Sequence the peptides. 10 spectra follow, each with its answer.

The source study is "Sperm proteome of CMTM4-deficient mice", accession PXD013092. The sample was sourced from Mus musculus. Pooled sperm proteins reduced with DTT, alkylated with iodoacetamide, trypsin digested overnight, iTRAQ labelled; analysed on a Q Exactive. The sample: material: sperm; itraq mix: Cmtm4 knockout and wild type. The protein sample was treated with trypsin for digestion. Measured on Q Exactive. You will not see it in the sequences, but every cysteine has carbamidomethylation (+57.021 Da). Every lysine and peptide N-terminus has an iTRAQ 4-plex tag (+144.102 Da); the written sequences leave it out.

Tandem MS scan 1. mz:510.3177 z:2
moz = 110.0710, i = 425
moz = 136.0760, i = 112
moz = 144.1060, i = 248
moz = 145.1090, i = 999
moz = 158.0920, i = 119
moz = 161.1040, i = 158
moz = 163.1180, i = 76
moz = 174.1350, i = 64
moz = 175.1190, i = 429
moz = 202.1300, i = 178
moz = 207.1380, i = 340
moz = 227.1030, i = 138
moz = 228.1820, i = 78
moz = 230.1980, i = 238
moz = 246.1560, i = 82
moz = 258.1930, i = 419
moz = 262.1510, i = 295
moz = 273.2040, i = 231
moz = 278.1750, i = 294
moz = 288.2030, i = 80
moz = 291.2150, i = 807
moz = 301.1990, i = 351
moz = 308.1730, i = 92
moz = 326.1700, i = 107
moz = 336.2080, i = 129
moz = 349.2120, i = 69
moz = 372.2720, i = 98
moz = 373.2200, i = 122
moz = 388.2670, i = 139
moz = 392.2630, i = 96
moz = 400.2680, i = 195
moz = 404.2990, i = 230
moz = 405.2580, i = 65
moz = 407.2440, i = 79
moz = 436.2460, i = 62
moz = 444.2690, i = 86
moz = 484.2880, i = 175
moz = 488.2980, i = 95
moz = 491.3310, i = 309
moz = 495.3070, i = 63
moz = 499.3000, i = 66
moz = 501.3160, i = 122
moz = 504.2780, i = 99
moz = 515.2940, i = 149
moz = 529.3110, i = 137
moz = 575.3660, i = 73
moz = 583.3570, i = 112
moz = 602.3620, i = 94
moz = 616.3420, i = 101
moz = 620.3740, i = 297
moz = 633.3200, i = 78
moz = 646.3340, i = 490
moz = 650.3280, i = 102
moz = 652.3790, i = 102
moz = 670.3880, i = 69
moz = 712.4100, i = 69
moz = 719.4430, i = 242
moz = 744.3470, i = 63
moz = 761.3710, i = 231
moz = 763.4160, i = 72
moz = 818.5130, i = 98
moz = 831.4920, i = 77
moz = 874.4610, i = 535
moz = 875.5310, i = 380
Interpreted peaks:
y1 291.2150
y2 404.2990
y3 491.3310
y4 620.3740
y5 719.4430
y6 818.5130
b1 202.1300
b2 301.1990
b3 400.2680
b4 529.3110
b5 616.3420
y4-H2O 602.3620
a1 174.1350
a2 273.2040
a3 372.2720
p-H2O++ 501.3160
tag ion 145.1090
Matches:
  GVVESLK (99%)
Calculated mass: 1018.6266 Da | Error: -5.7 ppm | Explained intensity: 37% | Stretches of unproven order: none

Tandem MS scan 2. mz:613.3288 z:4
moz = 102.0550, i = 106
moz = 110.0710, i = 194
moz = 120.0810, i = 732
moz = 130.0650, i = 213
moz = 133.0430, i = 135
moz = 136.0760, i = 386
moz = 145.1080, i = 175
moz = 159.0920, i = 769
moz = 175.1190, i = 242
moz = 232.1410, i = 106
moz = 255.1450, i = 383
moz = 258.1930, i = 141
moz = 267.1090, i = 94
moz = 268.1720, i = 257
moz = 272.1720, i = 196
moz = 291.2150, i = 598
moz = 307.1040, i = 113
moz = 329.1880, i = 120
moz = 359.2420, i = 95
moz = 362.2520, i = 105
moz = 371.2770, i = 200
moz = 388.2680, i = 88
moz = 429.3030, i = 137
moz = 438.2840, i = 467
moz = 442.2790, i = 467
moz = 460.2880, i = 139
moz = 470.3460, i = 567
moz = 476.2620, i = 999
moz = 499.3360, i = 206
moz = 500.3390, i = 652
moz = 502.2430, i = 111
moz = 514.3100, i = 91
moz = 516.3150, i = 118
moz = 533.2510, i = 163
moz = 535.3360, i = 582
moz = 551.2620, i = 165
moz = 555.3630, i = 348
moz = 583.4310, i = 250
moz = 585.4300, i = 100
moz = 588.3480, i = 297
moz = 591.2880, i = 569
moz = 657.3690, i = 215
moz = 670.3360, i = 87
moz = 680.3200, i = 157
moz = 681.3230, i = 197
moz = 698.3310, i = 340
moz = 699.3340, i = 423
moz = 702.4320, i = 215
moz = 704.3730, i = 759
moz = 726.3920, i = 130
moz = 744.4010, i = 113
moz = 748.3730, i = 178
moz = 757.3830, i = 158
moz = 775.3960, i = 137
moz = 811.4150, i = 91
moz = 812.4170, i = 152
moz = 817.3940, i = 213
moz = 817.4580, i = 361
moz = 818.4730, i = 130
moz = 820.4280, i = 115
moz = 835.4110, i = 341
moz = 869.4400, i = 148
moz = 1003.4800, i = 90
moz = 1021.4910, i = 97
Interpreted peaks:
y1 291.2150
y2 438.2840
y3 535.3360
y3++ 268.1720
b1 232.1410
b3 442.2790
b4 555.3630
b5 702.4320
b14++ 820.4280
b14-H2O++ 811.4150
Imm-E 102.0550
Imm-H 110.0710
Imm-F 120.0810
tag ion 145.1080
Matches:
  SPIIFIGTGEHIDDFEPFK (98%)
Calculated mass: 2449.2773 Da | Error: +3.6 ppm | Explained intensity: 27% | Stretches of unproven order: P2-I3, I6-D14, F15-E16

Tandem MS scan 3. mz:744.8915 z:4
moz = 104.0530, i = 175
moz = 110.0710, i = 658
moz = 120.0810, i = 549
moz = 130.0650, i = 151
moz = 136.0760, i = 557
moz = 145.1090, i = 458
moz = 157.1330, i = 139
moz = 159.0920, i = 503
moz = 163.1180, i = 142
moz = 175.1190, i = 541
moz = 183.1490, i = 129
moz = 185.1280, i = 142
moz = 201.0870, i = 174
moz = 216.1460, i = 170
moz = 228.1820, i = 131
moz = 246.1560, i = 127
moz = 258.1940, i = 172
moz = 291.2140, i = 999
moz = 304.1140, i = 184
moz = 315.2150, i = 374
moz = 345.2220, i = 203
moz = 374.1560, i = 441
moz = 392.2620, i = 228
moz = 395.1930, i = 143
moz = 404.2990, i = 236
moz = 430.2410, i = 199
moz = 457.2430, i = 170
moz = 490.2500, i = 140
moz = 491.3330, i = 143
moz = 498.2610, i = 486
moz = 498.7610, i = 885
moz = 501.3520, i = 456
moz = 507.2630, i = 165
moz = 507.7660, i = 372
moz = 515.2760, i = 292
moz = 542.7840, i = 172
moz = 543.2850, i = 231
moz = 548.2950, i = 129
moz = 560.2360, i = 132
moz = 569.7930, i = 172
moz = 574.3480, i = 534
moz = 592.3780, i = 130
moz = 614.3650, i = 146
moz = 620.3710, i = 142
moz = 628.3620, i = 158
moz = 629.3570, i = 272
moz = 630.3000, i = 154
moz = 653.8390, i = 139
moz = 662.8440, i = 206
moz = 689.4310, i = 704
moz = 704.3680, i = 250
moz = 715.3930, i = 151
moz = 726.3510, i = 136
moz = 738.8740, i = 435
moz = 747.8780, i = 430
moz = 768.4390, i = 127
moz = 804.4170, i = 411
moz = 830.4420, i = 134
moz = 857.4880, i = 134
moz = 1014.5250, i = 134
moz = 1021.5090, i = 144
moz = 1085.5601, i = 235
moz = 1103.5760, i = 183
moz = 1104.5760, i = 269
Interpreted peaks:
y1 291.2140
y2 392.2620
y4 592.3780
y5 689.4310
y5++ 345.2220
b2 315.2150
b9++ 569.7930
b11++ 662.8440
b11-H2O++ 653.8390
b12-H2O++ 704.3680
b13-H2O++ 747.8780
b14-H2O++ 804.4170
Imm-M 104.0530
Imm-H 110.0710
tag ion 145.1090
Matches:
  GLQVVEHACSVTSLMLGETMPSITK (90%)
Calculated mass: 2975.5374 Da | Error: -0.2 ppm | Explained intensity: 31% | Organism: Mus musculus | Stretches of unproven order: G1-L2, Q3-C9, S10-V11, T12-M20, S22-I23

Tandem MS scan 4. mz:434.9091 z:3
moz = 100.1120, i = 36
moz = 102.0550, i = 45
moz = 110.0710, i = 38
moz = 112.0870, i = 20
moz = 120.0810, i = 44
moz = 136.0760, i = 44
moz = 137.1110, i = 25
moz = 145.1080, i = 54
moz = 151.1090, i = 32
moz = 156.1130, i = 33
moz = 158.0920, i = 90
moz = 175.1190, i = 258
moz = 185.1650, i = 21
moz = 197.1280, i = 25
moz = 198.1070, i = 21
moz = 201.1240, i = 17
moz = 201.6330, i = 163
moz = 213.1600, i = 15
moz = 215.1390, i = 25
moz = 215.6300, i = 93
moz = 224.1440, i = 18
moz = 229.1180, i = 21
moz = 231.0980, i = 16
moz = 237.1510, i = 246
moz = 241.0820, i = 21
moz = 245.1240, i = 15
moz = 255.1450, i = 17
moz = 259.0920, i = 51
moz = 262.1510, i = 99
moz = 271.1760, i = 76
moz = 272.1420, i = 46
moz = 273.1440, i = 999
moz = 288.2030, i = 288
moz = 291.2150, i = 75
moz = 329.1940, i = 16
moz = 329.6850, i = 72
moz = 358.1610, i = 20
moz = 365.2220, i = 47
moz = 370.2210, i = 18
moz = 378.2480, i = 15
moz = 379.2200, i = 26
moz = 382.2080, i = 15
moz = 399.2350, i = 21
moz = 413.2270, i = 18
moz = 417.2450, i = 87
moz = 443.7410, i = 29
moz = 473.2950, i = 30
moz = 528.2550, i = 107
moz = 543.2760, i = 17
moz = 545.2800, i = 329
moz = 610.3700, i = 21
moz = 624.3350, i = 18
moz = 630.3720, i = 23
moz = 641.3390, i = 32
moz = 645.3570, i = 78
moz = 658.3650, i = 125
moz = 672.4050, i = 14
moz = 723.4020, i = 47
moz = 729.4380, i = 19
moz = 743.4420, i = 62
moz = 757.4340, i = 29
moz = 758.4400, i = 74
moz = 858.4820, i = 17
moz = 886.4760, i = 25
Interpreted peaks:
y1 175.1190
y2 288.2030
y3 417.2450
y5 645.3570
y6 758.4400
b1++ 151.1090
b2++ 215.6300
b3 545.2800
b3++ 273.1440
b4 658.3650
b4++ 329.6850
b5 757.4340
b5++ 379.2200
b6 886.4760
b6++ 443.7410
y1-NH3 158.0920
y2-NH3 271.1760
y3-H2O 399.2350
b2-NH3 413.2270
b3-NH3 528.2550
b4-NH3 641.3390
a4 630.3720
a5 729.4380
a6 858.4820
int(LV-CO) 185.1650
int(DL-CO) 201.1240
int(LV) 213.1600
int(DL) 229.1180
int(EE-CO) 231.0980
int(EE-H2O) 241.0820
int(EE) 259.0920
int(EDL) 358.1610
Imm-E 102.0550
Imm-R-NH3 112.0870
tag ion 145.1080
Matches:
  REDLVEEIR (99%)
Calculated mass: 1301.7061 Da | Error: -0.5 ppm | Explained intensity: 72% | Stretches of unproven order: none

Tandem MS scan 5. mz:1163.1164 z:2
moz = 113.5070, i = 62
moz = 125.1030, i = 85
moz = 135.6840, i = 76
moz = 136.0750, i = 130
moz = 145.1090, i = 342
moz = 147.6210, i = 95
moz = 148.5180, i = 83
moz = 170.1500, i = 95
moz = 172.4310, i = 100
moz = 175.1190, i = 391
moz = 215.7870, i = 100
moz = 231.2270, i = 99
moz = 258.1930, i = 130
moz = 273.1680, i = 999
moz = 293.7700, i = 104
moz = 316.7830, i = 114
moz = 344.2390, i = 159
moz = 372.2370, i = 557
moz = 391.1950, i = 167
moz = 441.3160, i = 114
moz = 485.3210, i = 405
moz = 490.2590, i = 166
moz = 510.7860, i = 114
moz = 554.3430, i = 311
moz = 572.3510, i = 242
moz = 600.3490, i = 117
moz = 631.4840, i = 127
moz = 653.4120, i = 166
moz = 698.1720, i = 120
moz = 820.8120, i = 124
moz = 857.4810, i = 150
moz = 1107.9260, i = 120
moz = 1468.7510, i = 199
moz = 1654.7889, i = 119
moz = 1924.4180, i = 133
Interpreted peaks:
y1 175.1190
y3 391.1950
y4 490.2590
y13 1468.7510
y15 1654.7889
b1 273.1680
b2 372.2370
b3 485.3210
b4 572.3510
b7 857.4810
b4-H2O 554.3430
b5-H2O 653.4120
a2 344.2390
Imm-Y 136.0750
tag ion 145.1090
Matches:
  QVLSVADTSVYGWATLVSER (90%)
Calculated mass: 2324.2134 Da | Error: +2.1 ppm | Explained intensity: 68% | Organism: Mus musculus | Stretches of unproven order: A6-D7, T8-L16, S18-E19

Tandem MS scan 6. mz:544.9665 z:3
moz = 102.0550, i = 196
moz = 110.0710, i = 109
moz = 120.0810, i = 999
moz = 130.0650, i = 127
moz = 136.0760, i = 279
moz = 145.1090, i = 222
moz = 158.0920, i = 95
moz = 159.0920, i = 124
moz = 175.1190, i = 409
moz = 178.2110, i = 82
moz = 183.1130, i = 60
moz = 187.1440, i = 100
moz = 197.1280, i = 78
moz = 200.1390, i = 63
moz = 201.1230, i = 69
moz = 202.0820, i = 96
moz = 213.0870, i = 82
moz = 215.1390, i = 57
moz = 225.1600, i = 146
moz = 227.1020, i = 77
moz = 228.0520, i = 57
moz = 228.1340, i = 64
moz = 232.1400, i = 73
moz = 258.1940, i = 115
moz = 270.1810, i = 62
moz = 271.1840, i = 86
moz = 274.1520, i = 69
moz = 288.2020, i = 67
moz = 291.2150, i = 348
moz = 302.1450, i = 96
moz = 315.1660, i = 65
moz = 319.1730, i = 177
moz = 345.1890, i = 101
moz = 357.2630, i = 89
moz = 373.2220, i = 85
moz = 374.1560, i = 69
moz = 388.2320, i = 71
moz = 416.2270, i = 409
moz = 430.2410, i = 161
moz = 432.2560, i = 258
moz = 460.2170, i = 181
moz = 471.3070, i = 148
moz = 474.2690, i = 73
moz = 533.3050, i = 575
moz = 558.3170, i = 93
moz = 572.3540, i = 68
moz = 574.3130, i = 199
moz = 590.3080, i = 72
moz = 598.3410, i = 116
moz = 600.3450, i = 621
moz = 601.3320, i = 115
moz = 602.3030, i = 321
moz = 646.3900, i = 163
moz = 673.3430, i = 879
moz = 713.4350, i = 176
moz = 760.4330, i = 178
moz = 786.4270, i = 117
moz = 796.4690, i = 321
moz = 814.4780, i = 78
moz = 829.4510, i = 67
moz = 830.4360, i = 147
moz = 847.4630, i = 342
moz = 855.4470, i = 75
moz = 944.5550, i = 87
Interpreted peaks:
y1 175.1190
y2 232.1400
y3 319.1730
y4 432.2560
y5 533.3050
y6 646.3900
y7 760.4330
y8 847.4630
y12+++ 430.2410
b1 274.1520
b2 345.1890
b3 416.2270
b4 602.3030
b5 673.3430
b6 786.4270
y1-NH3 158.0920
y3-NH3 302.1450
y8-H2O 829.4510
y8-NH3 830.4360
b7-H2O 855.4470
a3 388.2320
a4 574.3130
int(IS-H2O) 183.1130
int(LT-CO) 187.1440
int(LT-H2O) 197.1280
int(NL-CO) 200.1390
int(IS) 201.1230
int(SN) 202.0820
int(LT) 215.1390
int(NL) 228.1340
int(ISN) 315.1660
Imm-E 102.0550
Imm-W 159.0920
tag ion 145.1090
Matches:
  EAAWAISNLTISGR (99%)
Calculated mass: 1631.8753 Da | Error: +1.4 ppm | Explained intensity: 55% | Stretches of unproven order: none

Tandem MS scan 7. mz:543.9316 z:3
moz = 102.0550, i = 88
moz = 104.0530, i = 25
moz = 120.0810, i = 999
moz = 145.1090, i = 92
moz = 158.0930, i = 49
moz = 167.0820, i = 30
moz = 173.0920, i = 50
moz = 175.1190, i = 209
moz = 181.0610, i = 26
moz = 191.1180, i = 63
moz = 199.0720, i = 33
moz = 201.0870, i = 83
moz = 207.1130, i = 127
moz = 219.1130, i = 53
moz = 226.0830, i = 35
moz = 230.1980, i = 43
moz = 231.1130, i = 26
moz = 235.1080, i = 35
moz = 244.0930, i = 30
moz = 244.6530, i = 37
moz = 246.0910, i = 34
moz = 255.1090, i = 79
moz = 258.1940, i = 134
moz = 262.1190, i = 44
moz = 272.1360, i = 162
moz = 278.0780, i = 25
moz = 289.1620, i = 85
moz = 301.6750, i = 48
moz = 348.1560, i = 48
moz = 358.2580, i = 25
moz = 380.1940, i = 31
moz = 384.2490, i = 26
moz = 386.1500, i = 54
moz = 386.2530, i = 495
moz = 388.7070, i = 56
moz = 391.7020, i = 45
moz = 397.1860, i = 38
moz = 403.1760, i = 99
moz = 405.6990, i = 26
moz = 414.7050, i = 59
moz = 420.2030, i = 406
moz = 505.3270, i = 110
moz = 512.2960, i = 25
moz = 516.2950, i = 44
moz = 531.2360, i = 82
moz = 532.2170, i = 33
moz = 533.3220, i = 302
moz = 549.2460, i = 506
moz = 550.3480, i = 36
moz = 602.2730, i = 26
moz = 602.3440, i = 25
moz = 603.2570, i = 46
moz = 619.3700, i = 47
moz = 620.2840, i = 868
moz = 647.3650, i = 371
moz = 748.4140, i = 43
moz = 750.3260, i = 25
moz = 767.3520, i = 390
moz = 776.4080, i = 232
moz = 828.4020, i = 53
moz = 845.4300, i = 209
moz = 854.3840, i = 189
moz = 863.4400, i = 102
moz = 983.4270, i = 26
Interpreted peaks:
y1 175.1190
y2 289.1620
y3 420.2030
y4 549.2460
y5 620.2840
y6 767.3520
y7 854.3840
y8 983.4270
b1 258.1940
b2 386.2530
b3 533.3220
b4 647.3650
b5 776.4080
b6 863.4400
y1-NH3 158.0930
y2-NH3 272.1360
y3-NH3 403.1760
y4-H2O 531.2360
y4-NH3 532.2170
y5-H2O 602.2730
y5-NH3 603.2570
y6-NH3 750.3260
b3-NH3 516.2950
b6-H2O 845.4300
a1 230.1980
a2 358.2580
a3 505.3270
a4 619.3700
a5 748.4140
int(AE-CO) 173.0920
int(FA-CO) 191.1180
int(AE) 201.0870
int(SF-CO) 207.1130
int(FA) 219.1130
int(NE-H2O) 226.0830
int(SF) 235.1080
int(NE) 244.0930
int(MN) 246.0910
int(FN) 262.1190
int(FAE) 348.1560
Imm-E 102.0550
Imm-M 104.0530
Imm-F 120.0810
tag ion 145.1090
Matches:
  IQFNESFAEMNR (99%)
Calculated mass: 1628.7739 Da | Error: -0.6 ppm | Explained intensity: 90% | Organism: Mus musculus | Stretches of unproven order: none

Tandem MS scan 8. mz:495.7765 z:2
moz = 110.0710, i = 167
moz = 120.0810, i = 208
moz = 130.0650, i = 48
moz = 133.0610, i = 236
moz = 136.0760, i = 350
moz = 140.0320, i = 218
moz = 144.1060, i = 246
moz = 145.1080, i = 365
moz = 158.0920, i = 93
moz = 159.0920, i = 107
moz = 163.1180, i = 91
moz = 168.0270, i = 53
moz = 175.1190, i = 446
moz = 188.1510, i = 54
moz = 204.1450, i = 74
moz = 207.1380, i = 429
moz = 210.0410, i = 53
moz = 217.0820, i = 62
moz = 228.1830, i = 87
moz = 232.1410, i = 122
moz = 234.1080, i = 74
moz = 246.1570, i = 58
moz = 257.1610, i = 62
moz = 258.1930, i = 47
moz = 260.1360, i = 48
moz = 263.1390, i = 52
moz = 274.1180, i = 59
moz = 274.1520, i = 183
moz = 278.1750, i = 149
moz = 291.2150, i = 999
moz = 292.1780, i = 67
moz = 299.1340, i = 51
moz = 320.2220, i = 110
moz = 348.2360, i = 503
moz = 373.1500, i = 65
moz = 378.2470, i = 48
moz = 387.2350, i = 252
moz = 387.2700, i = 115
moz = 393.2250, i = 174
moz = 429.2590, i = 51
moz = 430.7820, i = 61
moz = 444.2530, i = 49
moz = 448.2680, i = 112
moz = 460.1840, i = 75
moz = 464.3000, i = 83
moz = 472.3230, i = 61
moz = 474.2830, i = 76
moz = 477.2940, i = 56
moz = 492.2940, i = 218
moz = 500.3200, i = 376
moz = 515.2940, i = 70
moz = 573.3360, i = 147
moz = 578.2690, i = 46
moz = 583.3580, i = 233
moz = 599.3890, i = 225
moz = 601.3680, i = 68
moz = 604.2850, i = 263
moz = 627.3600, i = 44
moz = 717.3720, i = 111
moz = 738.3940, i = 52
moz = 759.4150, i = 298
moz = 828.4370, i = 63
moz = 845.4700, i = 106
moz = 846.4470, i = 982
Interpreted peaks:
y1 175.1190
y3 387.2700
y5 573.3360
y6 759.4150
b1 232.1410
b4 604.2850
b5 717.3720
y1-NH3 158.0920
y2-NH3 257.1610
a1 204.1450
Imm-W 159.0920
tag ion 145.1080
Matches:
  SWGEIVR (99%)
Calculated mass: 989.5416 Da | Error: -3.2 ppm | Explained intensity: 21% | Organism: Mus musculus | Stretches of unproven order: G3-E4

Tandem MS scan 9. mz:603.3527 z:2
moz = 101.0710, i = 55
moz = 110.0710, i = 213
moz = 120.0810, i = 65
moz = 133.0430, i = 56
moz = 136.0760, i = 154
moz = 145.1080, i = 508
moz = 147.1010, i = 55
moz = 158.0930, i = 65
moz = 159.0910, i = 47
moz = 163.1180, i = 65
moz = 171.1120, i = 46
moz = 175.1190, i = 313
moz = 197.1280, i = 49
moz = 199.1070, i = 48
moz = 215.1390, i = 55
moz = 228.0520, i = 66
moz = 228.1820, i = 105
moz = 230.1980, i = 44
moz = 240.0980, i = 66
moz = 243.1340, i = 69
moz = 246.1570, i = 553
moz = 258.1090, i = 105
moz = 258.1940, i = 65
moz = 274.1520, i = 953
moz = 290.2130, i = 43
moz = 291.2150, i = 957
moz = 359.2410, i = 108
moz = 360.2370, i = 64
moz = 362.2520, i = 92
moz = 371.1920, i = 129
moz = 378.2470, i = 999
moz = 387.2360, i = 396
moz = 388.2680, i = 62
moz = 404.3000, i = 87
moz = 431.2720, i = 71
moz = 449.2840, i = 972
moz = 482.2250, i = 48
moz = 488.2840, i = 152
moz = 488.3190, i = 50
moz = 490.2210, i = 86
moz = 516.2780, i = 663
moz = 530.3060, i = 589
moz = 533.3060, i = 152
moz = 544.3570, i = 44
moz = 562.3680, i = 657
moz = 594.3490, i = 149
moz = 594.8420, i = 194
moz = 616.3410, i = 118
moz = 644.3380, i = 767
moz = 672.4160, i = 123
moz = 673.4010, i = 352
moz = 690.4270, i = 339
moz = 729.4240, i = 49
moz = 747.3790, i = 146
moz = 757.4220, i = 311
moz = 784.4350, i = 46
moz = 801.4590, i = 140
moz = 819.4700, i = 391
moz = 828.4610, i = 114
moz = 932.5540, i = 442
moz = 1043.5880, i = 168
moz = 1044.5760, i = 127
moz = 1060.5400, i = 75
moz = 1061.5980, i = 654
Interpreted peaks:
y1 291.2150
y2 378.2470
y3 449.2840
y4 562.3680
y5 690.4270
y6 819.4700
y7 932.5540
b1 274.1520
b2 387.2360
b3 516.2780
b4 644.3380
b5 757.4220
b6 828.4610
y2-H2O 360.2370
y3-H2O 431.2720
y4-H2O 544.3570
y5-H2O 672.4160
y5-NH3 673.4010
y6-H2O 801.4590
a1 246.1570
a2 359.2410
a3 488.2840
a4 616.3410
a5 729.4240
p-H2O++ 594.3490
p-NH3++ 594.8420
int(LE-CO) 215.1390
int(EQ-H2O) 240.0980
int(LE) 243.1340
int(EQ) 258.1090
int(LEQ) 371.1920
Imm-Q 101.0710
tag ion 145.1080
Matches:
  ELEQLASK (99%)
Calculated mass: 1204.6907 Da | Error: +0.1 ppm | Explained intensity: 74% | Organism: Mus musculus | Stretches of unproven order: none

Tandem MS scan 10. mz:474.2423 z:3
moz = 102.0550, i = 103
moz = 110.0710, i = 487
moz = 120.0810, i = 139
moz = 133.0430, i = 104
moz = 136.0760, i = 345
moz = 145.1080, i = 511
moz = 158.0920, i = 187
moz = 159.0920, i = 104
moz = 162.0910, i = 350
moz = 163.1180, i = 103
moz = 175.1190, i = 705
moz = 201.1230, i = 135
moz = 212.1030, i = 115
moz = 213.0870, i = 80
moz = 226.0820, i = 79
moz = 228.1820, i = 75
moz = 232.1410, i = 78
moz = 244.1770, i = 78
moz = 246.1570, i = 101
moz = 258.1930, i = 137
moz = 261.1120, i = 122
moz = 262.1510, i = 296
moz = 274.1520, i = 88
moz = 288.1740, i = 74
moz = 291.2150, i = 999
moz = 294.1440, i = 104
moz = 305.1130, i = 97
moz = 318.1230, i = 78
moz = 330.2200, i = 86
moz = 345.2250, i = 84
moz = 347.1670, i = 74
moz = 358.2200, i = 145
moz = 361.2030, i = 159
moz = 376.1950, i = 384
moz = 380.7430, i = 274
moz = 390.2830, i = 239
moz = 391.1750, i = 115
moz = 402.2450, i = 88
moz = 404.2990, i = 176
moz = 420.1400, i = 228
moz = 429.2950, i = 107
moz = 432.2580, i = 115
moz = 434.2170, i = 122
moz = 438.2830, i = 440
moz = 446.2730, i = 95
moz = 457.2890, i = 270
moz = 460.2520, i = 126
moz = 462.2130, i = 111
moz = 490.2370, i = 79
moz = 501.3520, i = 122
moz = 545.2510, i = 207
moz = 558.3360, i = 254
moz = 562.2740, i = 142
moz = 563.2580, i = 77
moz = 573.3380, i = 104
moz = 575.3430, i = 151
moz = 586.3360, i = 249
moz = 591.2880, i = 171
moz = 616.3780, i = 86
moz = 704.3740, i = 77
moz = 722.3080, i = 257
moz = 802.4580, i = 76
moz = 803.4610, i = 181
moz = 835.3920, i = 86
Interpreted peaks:
y1 175.1190
y3 434.2170
y4 562.2740
y5 722.3080
y6 835.3920
b1 232.1410
b3 376.1950
b5 586.3360
y1-NH3 158.0920
y2-NH3 318.1230
y4-NH3 545.2510
a5 558.3360
Imm-C(cam) 133.0430
tag ion 145.1080
Matches:
  SSGPILCQVCR (99%)
Calculated mass: 1419.7084 Da | Error: -2.4 ppm | Explained intensity: 29% | Organism: Mus musculus | Stretches of unproven order: S2-G3, P4-I5, V9-C10